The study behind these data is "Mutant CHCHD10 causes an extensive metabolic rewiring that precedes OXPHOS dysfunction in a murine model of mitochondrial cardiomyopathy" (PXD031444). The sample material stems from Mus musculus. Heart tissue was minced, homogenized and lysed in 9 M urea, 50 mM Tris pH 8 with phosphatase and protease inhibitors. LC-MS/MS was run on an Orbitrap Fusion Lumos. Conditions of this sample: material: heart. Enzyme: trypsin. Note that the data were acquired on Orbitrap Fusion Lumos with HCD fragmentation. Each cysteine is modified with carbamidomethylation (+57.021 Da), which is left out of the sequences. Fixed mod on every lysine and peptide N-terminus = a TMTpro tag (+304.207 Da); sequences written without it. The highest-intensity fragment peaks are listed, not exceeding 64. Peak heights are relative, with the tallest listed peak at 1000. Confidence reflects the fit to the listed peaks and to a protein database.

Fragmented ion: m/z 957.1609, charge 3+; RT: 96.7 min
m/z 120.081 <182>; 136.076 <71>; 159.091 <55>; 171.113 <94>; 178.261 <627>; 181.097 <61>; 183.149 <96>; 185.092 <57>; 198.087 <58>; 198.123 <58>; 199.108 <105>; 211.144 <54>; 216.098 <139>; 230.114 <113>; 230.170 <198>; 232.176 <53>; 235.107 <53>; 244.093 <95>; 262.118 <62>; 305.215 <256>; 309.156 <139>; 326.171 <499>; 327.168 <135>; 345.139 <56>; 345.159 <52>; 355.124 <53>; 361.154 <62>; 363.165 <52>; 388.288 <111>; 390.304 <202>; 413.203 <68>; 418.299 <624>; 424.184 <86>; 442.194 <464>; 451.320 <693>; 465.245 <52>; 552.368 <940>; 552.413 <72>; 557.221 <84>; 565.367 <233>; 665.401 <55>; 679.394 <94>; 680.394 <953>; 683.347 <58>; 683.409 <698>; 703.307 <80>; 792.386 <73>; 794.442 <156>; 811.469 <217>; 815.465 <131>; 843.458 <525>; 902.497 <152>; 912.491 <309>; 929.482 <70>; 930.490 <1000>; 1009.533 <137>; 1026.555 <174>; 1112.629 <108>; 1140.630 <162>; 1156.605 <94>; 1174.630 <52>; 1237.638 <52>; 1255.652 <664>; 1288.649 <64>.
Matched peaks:
- 451.320: y1 +K
- 552.368: y2 +T
- 683.409: y3 +M
- 811.469: y4 +Q
- 1026.555: y6 +NT
- 1288.649: y8 +DF
- 418.299: b1 +I
- 565.367: b2 +F
- 680.394: b3 +D
- 843.458: b4 +Y
- 930.490: b5 +S
- 1140.630: b7 +PL
- 1255.652: b8 +D
- 665.401: y3-H2O
- 794.442: y4-NH3
- 1156.605: y7-NH3
- 1009.533: b6-H2O
- 1237.638: b8-H2O
- 390.304: a1
- 815.465: a4
- 902.497: a5
- 1112.629: a7
- 171.113: int(PT-CO)
- 181.097: int(PT-H2O)
- 183.149: int(PL-CO)
- 185.092: int(SP)
- 198.087: int(NT-H2O)
- 199.108: int(PT)
- 211.144: int(PL)
- 216.098: int(NT)
- 230.114: int(TQ)
- 244.093: int(QD)
- 262.118: int(FN)
- 309.156: int(PTQ-H2O)
- 326.171: int(PLD)
- 327.168: int(PTQ)
- 345.139: int(TQD)
- 361.154: int(TQM)
- 363.165: int(FNT)
- 413.203: int(SPLD)
- 442.194: int(DPTQ)
- 703.307: int(PTQDFN)
- 120.081: F immonium
- 136.076: Y immonium
- 305.215: tag ion
Sequence: IFDYSPLDPTQDFNTQMTK
Confidence: confident
Theoretical neutral mass: 2868.4501 Da
Precursor mass error: +3.8 ppm
Share of listed intensity explained: 83%
Protein: Ubiquitin carboxyl-terminal hydrolase 13 (Usp13, Q5BKP2)
Residues: 369-387
Precursor neutral mass: 2868.461 Da
Stretches of unproven order: P6-L7, P9-Q11, D12-F13, N14-T15